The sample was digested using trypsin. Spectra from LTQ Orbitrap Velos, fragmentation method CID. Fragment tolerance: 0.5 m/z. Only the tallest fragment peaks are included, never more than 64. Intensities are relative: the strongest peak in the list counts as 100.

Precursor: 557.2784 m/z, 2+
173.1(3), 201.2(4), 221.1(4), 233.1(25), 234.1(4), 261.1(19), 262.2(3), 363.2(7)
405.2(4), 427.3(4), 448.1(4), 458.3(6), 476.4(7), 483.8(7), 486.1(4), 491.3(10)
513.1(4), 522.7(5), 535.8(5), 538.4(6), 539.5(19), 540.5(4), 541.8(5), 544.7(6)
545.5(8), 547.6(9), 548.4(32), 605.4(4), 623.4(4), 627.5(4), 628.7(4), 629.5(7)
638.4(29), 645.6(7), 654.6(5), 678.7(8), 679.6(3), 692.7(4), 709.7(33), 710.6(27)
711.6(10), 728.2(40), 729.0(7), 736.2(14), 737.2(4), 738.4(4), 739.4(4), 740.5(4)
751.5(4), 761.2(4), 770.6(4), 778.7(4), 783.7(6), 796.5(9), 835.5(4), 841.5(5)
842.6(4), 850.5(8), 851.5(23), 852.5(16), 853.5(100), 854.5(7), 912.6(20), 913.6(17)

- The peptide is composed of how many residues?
  A total of 10 residues.

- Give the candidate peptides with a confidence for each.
  * FLGSAFQMGR (99%)

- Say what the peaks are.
  853.5 -> y(8) | 548.4 -> prec-18^2+ | 638.4 -> y(5) | 233.1 -> a(2) | 261.1 -> b(2) | 491.3 -> y(4) | 796.5 -> y(7) | 363.2 -> y(3) | 476.4 -> b(5) | 458.3 -> b(5)-18 | 623.4 -> b(6) | 605.4 -> b(6)-18 | 835.5 -> y(8)-18 | 751.5 -> b(7) | 427.3 -> y(8)^2+

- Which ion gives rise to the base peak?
  m/z 853.5 represents y(8), namely the last 8 residues (GSAFQMGR), charge 1+.

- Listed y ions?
  y3, y4, y5, y7 and y8.